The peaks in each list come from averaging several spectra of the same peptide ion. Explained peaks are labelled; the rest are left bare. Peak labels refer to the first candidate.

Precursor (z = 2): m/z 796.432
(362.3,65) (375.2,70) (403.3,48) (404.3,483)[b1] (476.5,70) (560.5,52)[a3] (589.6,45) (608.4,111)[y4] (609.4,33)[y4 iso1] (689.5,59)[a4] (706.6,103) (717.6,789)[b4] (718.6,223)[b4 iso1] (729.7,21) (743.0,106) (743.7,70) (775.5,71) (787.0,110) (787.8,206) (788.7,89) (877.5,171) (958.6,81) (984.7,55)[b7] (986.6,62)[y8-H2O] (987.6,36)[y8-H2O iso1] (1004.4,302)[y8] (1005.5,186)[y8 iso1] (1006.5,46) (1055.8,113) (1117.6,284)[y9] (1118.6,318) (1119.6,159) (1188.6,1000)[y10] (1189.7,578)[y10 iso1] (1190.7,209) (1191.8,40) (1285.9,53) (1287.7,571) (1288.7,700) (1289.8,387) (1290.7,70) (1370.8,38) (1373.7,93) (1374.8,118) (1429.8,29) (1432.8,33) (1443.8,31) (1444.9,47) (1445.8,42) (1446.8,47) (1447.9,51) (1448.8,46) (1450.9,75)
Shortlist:
  [+304.2054]-VALEPGISC[+57.0215]WR - 99%
Chemical formula: C64[13C]7H114N19[15N]O19S
Theoretical neutral mass: 1590.8495 Da
Intensity explained: 48%
Cleavages seen: 5 of 10

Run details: This one is from Arabidopsis thaliana. Fragmented by CID. MS2 resolution: low (0.5 m/z tolerance).